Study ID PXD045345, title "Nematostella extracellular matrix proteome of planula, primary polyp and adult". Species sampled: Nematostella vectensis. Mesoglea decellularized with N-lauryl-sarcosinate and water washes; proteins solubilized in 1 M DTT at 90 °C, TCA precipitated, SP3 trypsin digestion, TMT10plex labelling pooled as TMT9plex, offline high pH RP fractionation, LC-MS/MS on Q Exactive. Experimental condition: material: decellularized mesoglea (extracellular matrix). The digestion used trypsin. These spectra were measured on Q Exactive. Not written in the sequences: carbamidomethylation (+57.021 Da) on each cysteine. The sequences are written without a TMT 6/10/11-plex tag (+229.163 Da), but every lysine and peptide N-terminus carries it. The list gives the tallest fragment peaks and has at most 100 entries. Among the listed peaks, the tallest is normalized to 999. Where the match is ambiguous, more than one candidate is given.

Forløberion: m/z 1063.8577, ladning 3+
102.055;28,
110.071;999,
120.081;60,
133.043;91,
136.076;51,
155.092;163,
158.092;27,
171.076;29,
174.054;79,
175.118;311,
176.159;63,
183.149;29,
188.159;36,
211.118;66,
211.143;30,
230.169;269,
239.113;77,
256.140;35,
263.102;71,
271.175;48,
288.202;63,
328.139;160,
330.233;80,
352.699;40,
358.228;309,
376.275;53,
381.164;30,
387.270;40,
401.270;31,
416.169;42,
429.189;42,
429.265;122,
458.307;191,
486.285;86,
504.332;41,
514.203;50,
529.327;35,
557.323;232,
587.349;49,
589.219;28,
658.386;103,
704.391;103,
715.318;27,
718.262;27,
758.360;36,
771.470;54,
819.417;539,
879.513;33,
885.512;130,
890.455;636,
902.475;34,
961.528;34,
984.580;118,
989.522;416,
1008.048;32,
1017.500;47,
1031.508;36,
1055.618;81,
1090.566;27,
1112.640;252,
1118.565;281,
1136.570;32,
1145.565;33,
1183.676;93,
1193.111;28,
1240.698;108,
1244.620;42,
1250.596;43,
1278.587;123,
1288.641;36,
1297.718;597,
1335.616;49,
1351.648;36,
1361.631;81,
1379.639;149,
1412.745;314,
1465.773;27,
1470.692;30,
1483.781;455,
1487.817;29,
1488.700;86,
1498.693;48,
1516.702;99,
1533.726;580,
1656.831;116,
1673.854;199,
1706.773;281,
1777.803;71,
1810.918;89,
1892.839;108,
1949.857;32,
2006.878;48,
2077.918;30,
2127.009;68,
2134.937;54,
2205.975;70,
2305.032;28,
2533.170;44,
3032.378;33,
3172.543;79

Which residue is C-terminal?
Arginine [R].

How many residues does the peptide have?
Length: 29 residues.

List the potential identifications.
QAGAFDAVECTHW(kyn)ADGGAGAVNLAEAVLR 0.90

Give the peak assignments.
110.071 imm(H)
890.455 b7
1297.718 y14
819.417 b6
1483.781 y16
989.522 b8
1412.745 y15
175.118 y1
358.228 b1
1706.773 b13
1118.565 b9
230.169 intact tag
1112.640 y11
557.323 b4
1673.854 y17
458.307 y4
328.139 int. HW(kyn)
1379.639 b11
885.512 y8
1278.587 b10
429.265 b2
984.580 y9
1656.831 y17-NH3
1892.839 b15
1240.698 y13
658.386 y6
704.391 b5
1516.702 b12
1183.676 y12
133.043 imm(C(cam))
1810.918 y18
1488.700 a12
486.285 b3
1055.618 y10
1361.631 b11-H2O
330.233 a1
239.113 int. TH
263.102 int. FD
1777.803 b14
2205.975 b20
211.118 int. TH-CO
288.202 y2
120.081 imm(F)
2134.937 b19
771.470 y7
514.203 int. HW(kyn)AD
587.349 y5
2006.878 b17
271.175 y2-NH3
1498.693 b12-H2O
1250.596 a10
429.189 int. THW(kyn)
387.270 y3
1351.648 a11
529.327 a4
961.528 a8
1949.857 b16
401.270 a2
2077.918 b18
2305.032 b21
102.055 imm(E)
589.219 int. CTHW(kyn)
158.092 y1-NH3
1090.566 a9
1465.773 y16-H2O

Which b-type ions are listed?
b1, b2, b3, b4, b5, b6, b7, b8, b9, b10, b11, b12, b13, b14, b15, b16, b17, b18, b19, b20 and b21.